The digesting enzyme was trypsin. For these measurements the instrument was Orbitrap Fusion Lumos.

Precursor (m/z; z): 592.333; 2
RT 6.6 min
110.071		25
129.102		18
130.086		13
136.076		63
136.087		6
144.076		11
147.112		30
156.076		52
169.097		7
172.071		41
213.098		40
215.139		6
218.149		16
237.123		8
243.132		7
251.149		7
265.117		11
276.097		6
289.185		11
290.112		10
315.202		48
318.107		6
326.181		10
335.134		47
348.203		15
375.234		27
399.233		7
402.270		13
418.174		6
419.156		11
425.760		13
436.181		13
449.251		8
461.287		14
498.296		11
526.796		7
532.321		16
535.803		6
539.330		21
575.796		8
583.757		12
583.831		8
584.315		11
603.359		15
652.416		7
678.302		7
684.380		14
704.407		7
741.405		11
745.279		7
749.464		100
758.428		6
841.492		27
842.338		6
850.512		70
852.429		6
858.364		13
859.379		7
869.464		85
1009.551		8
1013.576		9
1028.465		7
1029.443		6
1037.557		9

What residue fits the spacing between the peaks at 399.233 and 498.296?
The peaks are 99.063 apart, matching valine (V) with residue mass 99.068.

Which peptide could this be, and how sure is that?
RLEVWGQPAK (confident, 99%)

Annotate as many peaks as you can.
869.464 b7 | 315.202 y3 | 147.112 y1 | 129.102 y1-H2O | 218.149 y2 | 684.380 b5 | 130.086 y1-NH3 | 741.405 b6 | 498.296 b4 | 1037.557 b9 | 1009.551 y9-H2O | 399.233 b3 | 852.429 b7-NH3

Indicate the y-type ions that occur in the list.
y1, y2 and y3.